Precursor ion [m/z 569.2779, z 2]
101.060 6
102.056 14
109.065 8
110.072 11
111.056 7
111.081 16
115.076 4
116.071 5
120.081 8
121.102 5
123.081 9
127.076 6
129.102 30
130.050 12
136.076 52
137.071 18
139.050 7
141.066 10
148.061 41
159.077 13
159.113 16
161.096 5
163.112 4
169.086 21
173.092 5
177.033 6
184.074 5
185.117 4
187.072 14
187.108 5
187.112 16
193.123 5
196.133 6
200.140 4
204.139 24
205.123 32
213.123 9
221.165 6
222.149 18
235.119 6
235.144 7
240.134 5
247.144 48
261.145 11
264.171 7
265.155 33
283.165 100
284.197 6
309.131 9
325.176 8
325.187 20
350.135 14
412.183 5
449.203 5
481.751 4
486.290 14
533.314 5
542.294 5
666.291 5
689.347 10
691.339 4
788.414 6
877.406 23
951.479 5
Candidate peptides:
1) ADYVKGENLE (secure, 99%)
Mods: none
Formula: C49H76N12O19
Mass error: +5.5 ppm
Share of listed intensity explained: 26%
Backbone bonds with an ion: 5 of 9
Source protein: CD99 antigen-like protein 2 (Cd99l2, Q8BIF0)
Residues: 199-208
Taxon: Mus musculus
Neutral mass: 1136.541 Da
Annotation:
  148.061 y1+
  261.145 y2+
  689.347 y6+
  788.414 y7+
  951.479 y8+
  187.072 b2+
  350.135 b3+
  449.203 b4+
  877.406 b8+
  130.050 y1-H2O+
  159.077 a2+
  102.056 immonium E
  136.076 immonium Y

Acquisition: The origin of the sample is Mus musculus. Conditions of this sample: material: brain; strain: C57BL/KS; genotype: Lepr db/+; health: lean control; time: age 15 weeks. Which protease was used? None; the peptides were measured undigested. The fragments were produced by HCD.